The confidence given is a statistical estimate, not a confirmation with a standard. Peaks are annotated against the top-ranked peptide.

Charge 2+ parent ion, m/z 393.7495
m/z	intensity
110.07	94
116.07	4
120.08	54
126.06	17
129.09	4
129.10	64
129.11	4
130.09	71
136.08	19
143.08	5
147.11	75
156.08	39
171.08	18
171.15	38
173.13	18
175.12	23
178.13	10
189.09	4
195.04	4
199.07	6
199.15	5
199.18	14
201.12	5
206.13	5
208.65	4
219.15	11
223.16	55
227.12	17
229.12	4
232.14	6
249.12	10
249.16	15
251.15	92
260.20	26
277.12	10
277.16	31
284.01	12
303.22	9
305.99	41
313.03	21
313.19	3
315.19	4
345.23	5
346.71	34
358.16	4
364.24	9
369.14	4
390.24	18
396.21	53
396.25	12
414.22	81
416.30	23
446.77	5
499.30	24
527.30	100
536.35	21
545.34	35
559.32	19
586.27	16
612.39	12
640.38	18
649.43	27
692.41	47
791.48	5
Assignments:
110.07 → imm H
129.10 → y1-H2O
130.09 → y1-NH3
136.08 → imm Y
147.11 → y1
223.16 → a2
249.16 → internal-LY-CO
251.15 → b2
260.20 → y2
277.16 → internal-LY
390.24 → internal-LYL
396.21 → b3-H2O
414.22 → b3
499.30 → a4
527.30 → b4
536.35 → y4
612.39 → a5
640.38 → b5
649.43 → y5
Potential peptides:
#1 HLYLIK, more likely than not, 80%
#2 HLYILK, less likely, 10%
Measured neutral mass: 785.484 Da

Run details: Source species: Homo sapiens. Protein cleavage by trypsin. Fragmentation used: HCD.